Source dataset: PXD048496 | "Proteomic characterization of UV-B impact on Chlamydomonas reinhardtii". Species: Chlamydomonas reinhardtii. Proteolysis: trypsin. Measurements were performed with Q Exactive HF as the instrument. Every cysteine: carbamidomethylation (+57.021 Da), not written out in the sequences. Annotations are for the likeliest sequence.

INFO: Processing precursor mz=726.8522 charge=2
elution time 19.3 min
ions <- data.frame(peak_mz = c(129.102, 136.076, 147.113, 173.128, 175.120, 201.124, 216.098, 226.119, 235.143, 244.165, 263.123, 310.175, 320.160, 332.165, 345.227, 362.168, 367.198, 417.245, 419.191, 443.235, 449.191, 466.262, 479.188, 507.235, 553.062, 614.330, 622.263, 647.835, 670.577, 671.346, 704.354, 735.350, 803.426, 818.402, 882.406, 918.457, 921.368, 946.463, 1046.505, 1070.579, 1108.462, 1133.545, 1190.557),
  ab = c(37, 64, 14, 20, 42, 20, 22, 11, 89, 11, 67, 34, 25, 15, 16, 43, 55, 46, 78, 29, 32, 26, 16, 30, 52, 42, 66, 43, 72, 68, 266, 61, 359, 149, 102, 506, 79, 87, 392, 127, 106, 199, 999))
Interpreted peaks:
m/z 1190.56: y12+
m/z 918.46: y8+
m/z 1046.51: y10+
m/z 803.43: y7+
m/z 704.35: y6+
m/z 1133.55: y11+
m/z 235.14: a2+
m/z 136.08: Y immonium
m/z 417.25: y3+
m/z 175.12: y1+
m/z 320.16: b3+
m/z 216.10: internal SGA
Putative IDs:
1. VYGSGADVSAEIER (confidence 99%)
PTMs: none; Formula: C61H97N17O24; Theoretical neutral mass: 1451.6892 Da; Mass error: +0.4 ppm; Intensity explained: 65%; Bonds covered: 8 of 13; Source protein: protein-serine/threonine phosphatase (CHLRE_04g218150v5, A0A2K3DU16); Position in protein: 255-268; Precursor neutral mass: 1451.690 Da; Residues whose order the peaks leave open: V1-Y2, G5-A6, S9-E11, I12-E13